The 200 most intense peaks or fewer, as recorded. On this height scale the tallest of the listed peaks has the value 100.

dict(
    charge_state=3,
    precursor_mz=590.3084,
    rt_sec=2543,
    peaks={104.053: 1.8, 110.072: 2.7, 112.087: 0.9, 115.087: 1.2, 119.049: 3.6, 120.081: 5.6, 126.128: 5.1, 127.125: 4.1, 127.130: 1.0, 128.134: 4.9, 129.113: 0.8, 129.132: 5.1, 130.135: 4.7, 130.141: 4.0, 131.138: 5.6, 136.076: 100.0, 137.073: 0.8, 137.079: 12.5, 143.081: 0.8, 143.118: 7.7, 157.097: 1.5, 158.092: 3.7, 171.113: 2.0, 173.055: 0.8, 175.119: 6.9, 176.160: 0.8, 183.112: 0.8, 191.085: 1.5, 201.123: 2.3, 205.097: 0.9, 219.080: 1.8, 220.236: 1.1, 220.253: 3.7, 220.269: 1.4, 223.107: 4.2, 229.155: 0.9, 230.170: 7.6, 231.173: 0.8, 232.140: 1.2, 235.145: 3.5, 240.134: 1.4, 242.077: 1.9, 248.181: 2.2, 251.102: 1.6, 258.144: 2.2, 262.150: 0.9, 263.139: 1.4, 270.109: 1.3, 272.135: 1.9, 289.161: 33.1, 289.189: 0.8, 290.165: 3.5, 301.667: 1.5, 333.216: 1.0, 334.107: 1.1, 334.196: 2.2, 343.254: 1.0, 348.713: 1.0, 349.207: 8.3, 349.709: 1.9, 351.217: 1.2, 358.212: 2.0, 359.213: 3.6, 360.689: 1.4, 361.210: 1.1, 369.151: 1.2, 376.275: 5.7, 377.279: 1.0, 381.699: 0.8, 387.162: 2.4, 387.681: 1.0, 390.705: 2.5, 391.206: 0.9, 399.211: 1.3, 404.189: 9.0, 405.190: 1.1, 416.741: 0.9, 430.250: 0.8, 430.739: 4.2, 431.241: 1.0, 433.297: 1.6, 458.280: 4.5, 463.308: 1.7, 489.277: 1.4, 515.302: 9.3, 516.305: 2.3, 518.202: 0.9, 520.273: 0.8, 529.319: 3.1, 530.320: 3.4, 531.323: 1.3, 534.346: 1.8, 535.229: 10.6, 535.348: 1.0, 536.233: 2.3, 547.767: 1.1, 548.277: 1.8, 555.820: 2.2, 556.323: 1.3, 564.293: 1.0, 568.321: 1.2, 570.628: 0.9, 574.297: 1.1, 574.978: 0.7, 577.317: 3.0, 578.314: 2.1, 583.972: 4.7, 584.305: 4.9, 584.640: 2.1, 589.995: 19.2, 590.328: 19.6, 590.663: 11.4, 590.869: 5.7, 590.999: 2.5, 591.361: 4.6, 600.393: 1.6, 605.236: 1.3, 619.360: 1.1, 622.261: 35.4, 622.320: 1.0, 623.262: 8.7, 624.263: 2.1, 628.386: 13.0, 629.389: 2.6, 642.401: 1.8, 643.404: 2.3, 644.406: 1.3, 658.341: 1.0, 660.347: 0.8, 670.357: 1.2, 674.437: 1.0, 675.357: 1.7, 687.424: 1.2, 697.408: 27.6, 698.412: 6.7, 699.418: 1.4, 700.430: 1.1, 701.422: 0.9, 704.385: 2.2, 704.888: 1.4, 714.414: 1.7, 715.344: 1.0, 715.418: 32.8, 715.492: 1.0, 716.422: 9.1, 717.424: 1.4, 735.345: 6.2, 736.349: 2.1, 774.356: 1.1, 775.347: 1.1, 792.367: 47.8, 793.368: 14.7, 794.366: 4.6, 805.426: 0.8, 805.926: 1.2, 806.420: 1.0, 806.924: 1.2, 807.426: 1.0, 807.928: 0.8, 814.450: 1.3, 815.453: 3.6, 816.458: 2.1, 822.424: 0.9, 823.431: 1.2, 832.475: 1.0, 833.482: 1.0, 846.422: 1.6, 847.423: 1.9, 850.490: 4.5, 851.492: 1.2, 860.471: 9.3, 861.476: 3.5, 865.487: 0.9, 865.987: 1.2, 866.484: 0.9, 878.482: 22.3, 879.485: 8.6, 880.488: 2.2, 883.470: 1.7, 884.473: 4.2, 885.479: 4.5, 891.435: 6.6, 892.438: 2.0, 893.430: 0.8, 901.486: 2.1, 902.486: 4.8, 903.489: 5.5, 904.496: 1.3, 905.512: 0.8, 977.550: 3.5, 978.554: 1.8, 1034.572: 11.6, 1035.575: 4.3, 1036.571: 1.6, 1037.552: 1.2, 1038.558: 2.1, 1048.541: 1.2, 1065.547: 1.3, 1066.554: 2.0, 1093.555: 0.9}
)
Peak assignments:
y1 175.119
y2 232.140
y3 289.161
y4 404.189
y5 535.229
y6 622.261
y7 735.345
y8 792.367
y9 891.435
b1 359.213
b2 458.280
b3 515.302
b4 628.386
b5 715.418
b6 878.482
b7 977.550
b8 1034.572
y1-NH3 158.092
y3-NH3 272.135
y4-NH3 387.162
y5-NH3 518.202
y6-NH3 605.236
y8-H2O 774.356
y8-NH3 775.347
y8-H2O(2+) 387.681
b5-H2O 697.408
b6-H2O 860.471
a4 600.393
a5 687.424
a6 850.490
internal GL-CO 143.118
internal VG 157.097
internal GL 171.113
internal DG 173.055
internal LS-H2O 183.112
internal SM-CO 191.085
internal LS 201.123
internal SM 219.080
internal SY-CO 223.107
internal YV-CO 235.145
internal GLS-H2O 240.134
internal SY 251.102
internal GLS 258.144
internal YV 263.139
internal SMD 334.107
imm M 104.053
imm R-NH3 112.087
imm R 129.113
imm Y 136.076
tag ion 230.170
reporter 126.128
reporter 127.125
reporter 127.130
reporter 128.134
reporter 129.132
reporter 130.135
reporter 130.141
reporter 131.138
imm Y 13C 137.079
tag ion 13C 231.173
y3 13C 290.165
y4 13C 405.190
b3 13C 516.305
y5 13C 536.233
y6 13C 623.262
y6 13C2 624.263
b4 13C 629.389
b5-H2O 13C 698.412
b5-H2O 13C2 699.418
b5 13C 716.422
b5 13C2 717.424
y7 13C 736.349
y8 13C 793.368
y8 13C2 794.366
a6 13C 851.492
b6-H2O 13C 861.476
b6 13C 879.485
b6 13C2 880.488
y9 13C 892.438
b7 13C 978.554
b8 13C 1035.575
b8 13C2 1036.571
Interpretation: (tmt)-EVGLSYVGISMDGGR [99%]
Mods: a TMT 6/10/11-plex tag on the N-terminus
Molecular formula: C73[13C]4H126N19[15N]O25S
Backbone bonds with an ion: 14 of 14
Measured neutral mass: 1767.903 Da

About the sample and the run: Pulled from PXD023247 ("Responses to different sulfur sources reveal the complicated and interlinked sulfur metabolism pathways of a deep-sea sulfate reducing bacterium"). Sample source (organism): Oceanidesulfovibrio marinus. Sample conditions: run type: fraction series; strain: CS1; material: cells. The proteins underwent trypsin digestion. The mass spectrometer used was Q Exactive Plus, with HCD as the fragmentation method.